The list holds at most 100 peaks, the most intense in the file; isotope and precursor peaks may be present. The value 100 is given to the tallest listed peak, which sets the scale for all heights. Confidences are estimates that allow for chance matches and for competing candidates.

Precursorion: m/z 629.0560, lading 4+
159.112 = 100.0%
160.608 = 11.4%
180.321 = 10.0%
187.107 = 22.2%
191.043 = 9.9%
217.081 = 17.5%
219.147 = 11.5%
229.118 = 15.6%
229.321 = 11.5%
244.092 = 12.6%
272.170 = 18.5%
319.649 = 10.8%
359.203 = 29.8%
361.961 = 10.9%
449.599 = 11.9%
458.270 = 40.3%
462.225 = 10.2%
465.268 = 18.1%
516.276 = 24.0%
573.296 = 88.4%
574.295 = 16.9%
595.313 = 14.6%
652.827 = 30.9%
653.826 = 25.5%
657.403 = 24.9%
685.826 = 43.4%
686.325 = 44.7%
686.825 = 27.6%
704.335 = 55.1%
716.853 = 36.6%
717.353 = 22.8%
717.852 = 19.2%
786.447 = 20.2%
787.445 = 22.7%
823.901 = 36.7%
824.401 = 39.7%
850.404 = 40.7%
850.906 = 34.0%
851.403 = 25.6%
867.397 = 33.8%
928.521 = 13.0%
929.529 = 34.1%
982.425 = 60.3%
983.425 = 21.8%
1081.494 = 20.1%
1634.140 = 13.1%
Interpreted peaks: y2 272.17 | y3 359.20 | y4 458.27 | y5 573.30 | y6 704.34 | y7 867.40 | y8 982.43 | y9 1081.49 | b9^2+ 516.28 | b11^2+ 595.31 | b12^2+ 652.83 | b13^2+ 716.85 | b15^2+ 823.90 | y6-H2O 686.33 | internal VS-CO 159.11 | internal VS 187.11 | internal EV 229.12 | internal DQ 244.09 | y5 M+1 574.30 | b13^2+ M+1 717.35 | b13^2+ M+2 717.85 | b15^2+ M+1 824.40 | y8 M+1 983.43
Top candidate: [Carbamidomethyl]-KKGGEVEFVSADQVDYMDVSPR (confidence 35%); else K[Carbamidomethyl]KGGEVEFVSADQVDYMDVSPR (confidence 15%); else KK[Carbamidomethyl]GGEVEFVSADQVDYMDVSPR (confidence 10%)
Same sequence; the site is what is uncertain.

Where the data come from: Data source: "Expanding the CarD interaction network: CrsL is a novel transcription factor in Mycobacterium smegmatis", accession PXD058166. Material from Mycolicibacterium smegmatis was analysed. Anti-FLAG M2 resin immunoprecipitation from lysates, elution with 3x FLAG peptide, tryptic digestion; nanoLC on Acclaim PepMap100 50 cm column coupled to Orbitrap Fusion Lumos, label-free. The sample: material: cells; genotype: CarD-FLAG; treatment: anhydrotetracycline induction; dose: 1 ng/mL anhydrotetracycline; time: exponential phase (6 h); medium: Middlebrook 7H9 with 0.2% glycerol and 0.05% Tween 80; extract: anti-FLAG immunoprecipitation eluate. Enzyme: trypsin. The peptide ions were fragmented by HCD; the mass spectrometer was Orbitrap Fusion Lumos.